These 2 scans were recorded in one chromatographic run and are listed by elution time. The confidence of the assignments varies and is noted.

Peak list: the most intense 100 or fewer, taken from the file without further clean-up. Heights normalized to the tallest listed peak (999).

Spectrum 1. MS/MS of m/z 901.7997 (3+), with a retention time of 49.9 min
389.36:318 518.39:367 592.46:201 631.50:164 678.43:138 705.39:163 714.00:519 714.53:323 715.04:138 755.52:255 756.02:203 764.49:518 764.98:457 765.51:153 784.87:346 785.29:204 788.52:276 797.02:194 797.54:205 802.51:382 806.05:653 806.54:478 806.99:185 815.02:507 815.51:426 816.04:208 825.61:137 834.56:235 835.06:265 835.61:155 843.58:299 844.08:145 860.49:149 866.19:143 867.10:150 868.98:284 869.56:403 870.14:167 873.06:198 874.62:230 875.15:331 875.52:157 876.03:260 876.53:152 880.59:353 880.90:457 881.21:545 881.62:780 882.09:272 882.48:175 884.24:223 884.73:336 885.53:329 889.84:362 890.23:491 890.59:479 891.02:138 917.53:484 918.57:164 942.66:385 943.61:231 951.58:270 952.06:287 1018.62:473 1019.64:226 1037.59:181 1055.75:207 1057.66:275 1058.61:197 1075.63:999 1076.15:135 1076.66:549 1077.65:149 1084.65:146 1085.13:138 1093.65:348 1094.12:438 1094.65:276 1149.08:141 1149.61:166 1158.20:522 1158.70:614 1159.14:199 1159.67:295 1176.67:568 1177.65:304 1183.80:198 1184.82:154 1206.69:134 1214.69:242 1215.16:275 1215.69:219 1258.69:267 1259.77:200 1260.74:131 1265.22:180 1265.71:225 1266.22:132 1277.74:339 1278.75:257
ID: DQK[TMT6plex]DLILQGDATTGTDGNLELTR
Estimated probability: 99%
Also possible: none found
Annotation: y(3) 389.36 | y(4) 518.39 | b(8)^2 592.46 | y(5) 631.50 | b(10)^2 678.43 | b(11)^2 714.00 | b(12)^2 764.49 | y(7) 802.51 | b(13)^2 815.02 | b(14)^2 843.58 | y(17)^2 881.62 | y(8) 917.53 | y(8) 13C 918.57 | b(6) 942.66 | b(6) 13C 943.61 | b(16)^2 951.58 | y(9) 1018.62 | y(9) 13C 1019.64 | b(7) 1055.75 | y(10) 1075.63 | b(19)^2 1093.65 | b(20)^2 1158.20 | y(11) 1176.67 | y(11) 13C 1177.65 | b(8) 1183.80 | b(8) 13C 1184.82 | b(21)^2 1214.69 | b(22)^2 1265.22 | y(12) 1277.74 | y(12) 13C 1278.75

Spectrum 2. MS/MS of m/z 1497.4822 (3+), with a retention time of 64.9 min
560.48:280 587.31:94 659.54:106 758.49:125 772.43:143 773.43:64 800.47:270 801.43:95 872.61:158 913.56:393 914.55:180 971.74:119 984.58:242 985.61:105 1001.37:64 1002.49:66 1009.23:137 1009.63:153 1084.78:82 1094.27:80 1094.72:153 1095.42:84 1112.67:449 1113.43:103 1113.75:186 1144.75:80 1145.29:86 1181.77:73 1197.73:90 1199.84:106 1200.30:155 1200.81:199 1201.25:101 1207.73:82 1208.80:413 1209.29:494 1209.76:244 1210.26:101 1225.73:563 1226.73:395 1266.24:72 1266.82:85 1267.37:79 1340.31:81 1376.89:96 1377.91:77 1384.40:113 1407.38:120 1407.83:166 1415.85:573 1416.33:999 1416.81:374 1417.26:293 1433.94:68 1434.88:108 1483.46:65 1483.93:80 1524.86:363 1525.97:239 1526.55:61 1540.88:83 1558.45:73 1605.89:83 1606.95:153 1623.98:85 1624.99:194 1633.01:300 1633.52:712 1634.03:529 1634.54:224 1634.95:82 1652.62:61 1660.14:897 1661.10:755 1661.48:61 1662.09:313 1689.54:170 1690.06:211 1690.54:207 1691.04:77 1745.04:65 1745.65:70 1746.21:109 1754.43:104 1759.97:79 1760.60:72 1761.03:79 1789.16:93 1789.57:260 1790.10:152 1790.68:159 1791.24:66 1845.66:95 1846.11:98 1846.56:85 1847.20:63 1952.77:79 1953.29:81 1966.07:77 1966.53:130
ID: [TMT6plex]-NNEGGVIAQLPSDVTSFN[Deamidated]QTGLK[TMT6plex]PGEEYIVNVVALK[TMT6plex] via the M+1 peak
Estimated probability: 65%
Also possible: [TMT6plex]-NNEGGVIAQLPSDVTSFN[Deamidated]Q[Deamidated]TGLK[TMT6plex]PGEEYIVNVVALK[TMT6plex] (10%); [TMT6plex]-NNEGGVIAQLPSDVTSFNQ[Deamidated]TGLK[TMT6plex]PGEEYIVNVVALK[TMT6plex] via the M+1 peak (5%)
The extra dalton could be deamidation or an isotope peak.
Annotation for the first candidate: y(3) 560.48 | b(3) 587.31 | y(4) 659.54 | y(5) 758.49 | b(6) 800.47 | b(6) 13C 801.43 | y(6) 872.61 | b(7) 913.56 | b(7) 13C 914.55 | y(7) 971.74 | b(8) 984.58 | b(8) 13C 985.61 | y(14)^2 1009.23 | y(8) 1084.78 | y(16)^2 1094.27 | b(9) 1112.67 | y(17)^2 1144.75 | a(10) 1197.73 | y(18)-H2O^2 1199.84 | b(10)-H2O 1207.73 | y(18)^2 1208.80 | b(10) 1225.73 | b(10) 13C 1226.73 | y(19)^2 1266.24 | y(10) 1376.89 | y(10) 13C 1377.91 | b(23)^2 1415.85 | y(22)^2 1433.94 | y(23)^2 1483.46 | b(13) 1524.86 | b(13) 13C 1525.97 | y(24)^2 1540.88 | b(14)-H2O 1605.89 | b(14)-NH3 1606.95 | b(14) or y(26)-H2O^2 1623.98 | y(26)^2 1633.01 | y(13) 1660.14 | y(13) 13C 1661.10 | y(27)^2 1689.54 | b(29)^2 1759.97 | y(29)^2 1789.16 | y(30)^2 1845.66

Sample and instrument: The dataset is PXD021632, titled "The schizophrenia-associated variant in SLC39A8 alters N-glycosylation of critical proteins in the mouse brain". Conditions of this sample: organism: Mus musculus; material: cerebral cortex; time: adult; extract: N-glycopeptides (HILIC and multi-lectin enrichment, PNGase F deglycosylated); fraction: 12. The proteins underwent trypsin digestion. Acquired on Orbitrap Fusion Lumos with CID. Fragment m/z values are accurate only to about 0.5.